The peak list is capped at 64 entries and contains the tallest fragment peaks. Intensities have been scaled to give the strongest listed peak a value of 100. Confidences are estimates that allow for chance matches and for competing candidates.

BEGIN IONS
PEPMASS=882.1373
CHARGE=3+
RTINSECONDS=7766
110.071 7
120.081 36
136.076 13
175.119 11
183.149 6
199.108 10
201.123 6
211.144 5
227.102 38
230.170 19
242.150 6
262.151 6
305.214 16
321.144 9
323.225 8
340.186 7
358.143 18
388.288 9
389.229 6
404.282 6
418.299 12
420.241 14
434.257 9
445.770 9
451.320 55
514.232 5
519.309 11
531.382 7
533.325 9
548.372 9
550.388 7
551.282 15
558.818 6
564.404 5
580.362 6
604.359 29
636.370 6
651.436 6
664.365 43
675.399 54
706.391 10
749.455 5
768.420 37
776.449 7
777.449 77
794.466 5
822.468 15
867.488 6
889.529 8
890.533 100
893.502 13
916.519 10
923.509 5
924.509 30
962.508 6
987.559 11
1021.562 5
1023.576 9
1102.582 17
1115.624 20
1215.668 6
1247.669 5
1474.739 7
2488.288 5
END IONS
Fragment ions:
136.076  imm(Y)
183.149  LP-CO internal
199.108  PE-CO internal
211.144  LP internal
227.102  PE internal
305.214  whole tag
340.186  LPE internal
358.143  PEM internal
420.241  b1
451.320  y1
514.232  PEMVG internal
551.282  b2
636.370  a3
664.365  b3
749.455  a4
768.420  y4
777.449  b4
867.488  y5
890.533  b5
924.509  y6
1023.576  y7
1247.669  b8
Top hit: [TMTpro]-DMIILPEMVGSMVGVYN[Ammonia-loss]GK[TMTpro]
ID confidence: 70%
Alternative assignments: -
Neutral mass: 2643.390 Da

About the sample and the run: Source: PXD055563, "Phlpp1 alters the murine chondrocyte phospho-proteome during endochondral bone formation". The sample material stems from Mus musculus. Recorded for this sample: material: chondrocytes; extract: total protein (unenriched); fraction: 05. Enzyme: trypsin. The instrument in this experiment was Orbitrap Fusion Lumos.